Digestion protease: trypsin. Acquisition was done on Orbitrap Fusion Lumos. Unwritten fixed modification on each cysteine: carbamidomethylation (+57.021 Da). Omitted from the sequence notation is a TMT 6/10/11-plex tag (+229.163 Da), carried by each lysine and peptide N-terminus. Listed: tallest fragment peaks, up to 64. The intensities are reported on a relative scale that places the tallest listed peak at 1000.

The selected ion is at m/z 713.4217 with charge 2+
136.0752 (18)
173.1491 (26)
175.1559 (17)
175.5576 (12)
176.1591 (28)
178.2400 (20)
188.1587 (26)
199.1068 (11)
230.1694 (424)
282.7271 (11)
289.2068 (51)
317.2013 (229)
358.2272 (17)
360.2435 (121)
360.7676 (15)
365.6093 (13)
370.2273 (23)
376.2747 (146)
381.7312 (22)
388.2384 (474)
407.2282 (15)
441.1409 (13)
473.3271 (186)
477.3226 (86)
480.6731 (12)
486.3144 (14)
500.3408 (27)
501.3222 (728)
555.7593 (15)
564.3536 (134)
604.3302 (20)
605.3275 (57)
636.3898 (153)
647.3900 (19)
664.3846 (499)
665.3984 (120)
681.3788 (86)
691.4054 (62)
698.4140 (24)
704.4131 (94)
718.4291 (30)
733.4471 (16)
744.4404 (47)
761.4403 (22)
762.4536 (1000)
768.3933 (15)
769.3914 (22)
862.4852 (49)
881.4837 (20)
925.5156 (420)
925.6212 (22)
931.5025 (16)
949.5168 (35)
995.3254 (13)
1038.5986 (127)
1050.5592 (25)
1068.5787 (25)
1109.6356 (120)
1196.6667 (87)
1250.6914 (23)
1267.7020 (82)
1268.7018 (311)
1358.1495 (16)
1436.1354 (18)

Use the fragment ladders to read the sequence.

With a charge of 2+, the precursor at m/z 713.4217 amounts to 1424.829 Da as a neutral molecule.

y ions read from the C-terminal end; the starting point is water plus a proton (19.018):
y1 376.2747: +357.2569 = K(+229.16)
y2 477.3226: +101.0479 = T
y3 564.3536: +87.0310 = S
y4 665.3984: +101.0448 = T
y5 762.4536: +97.0552 = P
y6 925.5156: +163.0620 = Y
y7 1038.5986: +113.0830 = L/I
y8 1109.6356: +71.0370 = A
Difference between MH+ and the last y ion: 316.20 = S with the terminal +229.16

Here is the b series, read from the N-terminus and starting from a proton (1.007):
b1 317.2013: +316.1940 = S with the terminal +229.16
b2 388.2384: +71.0371 = A
b3 501.3222: +113.0838 = L/I
b4 664.3846: +163.0624 = Y
b5 761.4403: +97.0557 = P
b6 862.4852: +101.0449 = T
b7 949.5168: +87.0316 = S
b8 1050.5592: +101.0424 = T
Difference between MH+ less water and the last b ion: 357.27 = K(+229.16)

The matching peptide is SAIYPTSTK; 1424.828 Da is its calculated mass. These steps cannot tell L from I.

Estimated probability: 99%
Fragment matches:
- 762.4536: y5
- 501.3222: b3
- 664.3846: b4
- 388.2384: b2
- 230.1694: whole tag
- 925.5156: y6
- 317.2013: b1
- 473.3271: a3
- 636.3898: a4
- 376.2747: y1
- 564.3536: y3
- 1038.5986: y7
- 360.2435: a2
- 1109.6356: y8
- 665.3984: y4
- 704.4131: precursor-H2O 2+
- 477.3226: y2
- 289.2068: a1
- 862.4852: b6
- 744.4404: y5-H2O
- 949.5168: b7
- 1050.5592: b8
- 370.2273: b2-H2O
- 761.4403: b5
- 381.7312: y5 2+
- 647.3900: y4-H2O
- 136.0752: Y immonium
- 733.4471: a5
- 931.5025: b7-H2O
- 199.1068: int PT